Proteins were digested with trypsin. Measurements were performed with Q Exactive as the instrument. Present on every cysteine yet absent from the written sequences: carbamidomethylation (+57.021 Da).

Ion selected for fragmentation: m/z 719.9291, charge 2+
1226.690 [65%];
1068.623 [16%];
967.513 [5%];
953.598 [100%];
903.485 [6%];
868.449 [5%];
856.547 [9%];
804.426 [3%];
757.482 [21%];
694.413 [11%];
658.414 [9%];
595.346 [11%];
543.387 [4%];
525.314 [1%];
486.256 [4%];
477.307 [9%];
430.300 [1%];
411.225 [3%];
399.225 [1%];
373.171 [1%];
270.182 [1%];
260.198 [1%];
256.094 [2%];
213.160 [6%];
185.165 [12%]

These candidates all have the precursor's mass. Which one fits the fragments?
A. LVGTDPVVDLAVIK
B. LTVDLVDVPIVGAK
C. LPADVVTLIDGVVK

Answer: A (LVGTDPVVDLAVIK). In terms of matched b and y ions, the counts are 13 for A, 0 for B and 1 for C.

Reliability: almost certain
Ion assignments: a2 (185.165), b2 (213.160), y2 (260.198), b3 (270.182), internal-VGTD (373.171), internal-VDLA (399.225), internal-DPVV (411.225), y4 (430.300), y9^2 (477.307), b5 (486.256), y5 (543.387), internal-PVVDLA (595.346), y6 (658.414), y7 (757.482), y8 (856.547), y9 (953.598), y10 (1068.623), y12 (1226.690)